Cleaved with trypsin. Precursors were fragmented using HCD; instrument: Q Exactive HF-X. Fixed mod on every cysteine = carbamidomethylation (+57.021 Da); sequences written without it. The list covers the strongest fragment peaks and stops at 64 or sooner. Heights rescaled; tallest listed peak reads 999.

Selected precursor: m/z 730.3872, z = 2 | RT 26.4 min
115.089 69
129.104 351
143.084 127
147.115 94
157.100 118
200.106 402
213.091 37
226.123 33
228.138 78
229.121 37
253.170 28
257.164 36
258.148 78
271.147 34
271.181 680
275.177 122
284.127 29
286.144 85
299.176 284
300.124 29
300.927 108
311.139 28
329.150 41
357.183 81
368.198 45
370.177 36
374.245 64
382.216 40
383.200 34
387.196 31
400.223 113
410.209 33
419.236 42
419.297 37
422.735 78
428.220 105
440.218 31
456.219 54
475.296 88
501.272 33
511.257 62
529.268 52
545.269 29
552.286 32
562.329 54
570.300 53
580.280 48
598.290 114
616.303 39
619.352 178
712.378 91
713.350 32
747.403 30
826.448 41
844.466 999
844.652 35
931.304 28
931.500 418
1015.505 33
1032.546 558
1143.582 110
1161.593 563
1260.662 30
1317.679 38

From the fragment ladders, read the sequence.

The precursor is at m/z 730.3872, its charge is 2+, and its neutral mass is 1458.760 Da.

y ions: C-terminus first, starting mass water plus a proton (19.018):
y1 147.115: +128.097 = K
y2 275.177: +128.062 = Q
y3 374.245: +99.068 = V
y4 475.296: +101.051 = T
y5 562.329: +87.033 = S
y6 619.352: +57.023 = G
y8 844.466: +225.114 = a mass that would fit P + Q
y9 931.500: +87.034 = S
y10 1032.546: +101.046 = T
y11 1161.593: +129.047 = E
y12 1260.662: +99.069 = V
y13 1317.679: +57.017 = G
Beyond the last y ion, up to the whole peptide (MH+): 142.09 = tentatively A + A

b ions: N-terminus first, starting mass one proton (1.007):
b2 143.084: +142.077 = tentatively A + A
b3 200.106: +57.022 = G
b4 299.176: +99.070 = V
b5 428.220: +129.044 = E
b6 529.268: +101.048 = T
b7 616.303: +87.035 = S

Reading, N- to C-terminus: [142.077 Da]GVETS[225.114 Da]GSTVQK (unresolved stretches are given as masses).

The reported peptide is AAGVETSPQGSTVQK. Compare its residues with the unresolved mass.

142.077: AA, 142.074 by calculation
225.114: PQ, 225.111 by calculation
The whole peptide comes to 1458.731 Da, against 1458.760 measured.

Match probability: 0.99
Explained peaks: 147.115 is y1; 275.177 is y2; 374.245 is y3; 475.296 is y4; 562.329 is y5; 619.352 is y6; 844.466 is y8; 422.735 is y8++; 931.500 is y9; 1032.546 is y10; 1161.593 is y11; 1260.662 is y12; 1317.679 is y13; 143.084 is b2; 200.106 is b3; 299.176 is b4; 428.220 is b5; 529.268 is b6; 616.303 is b7; 129.104 is y1-H2O; 257.164 is y2-H2O; 258.148 is y2-NH3; 826.448 is y8-H2O; 1143.582 is y11-H2O; 410.209 is b5-H2O; 511.257 is b6-H2O; 598.290 is b7-H2O; 115.089 is a2; 271.181 is a4; 400.223 is a5; 501.272 is a6; 157.100 is internal GV; 226.123 is internal PQ; 228.138 is internal VQ; 229.121 is internal VE; 286.144 is internal GVE; 357.183 is internal AGVE; 370.177 is internal SPQG; 387.196 is internal GVET; 570.300 is internal PQGSTV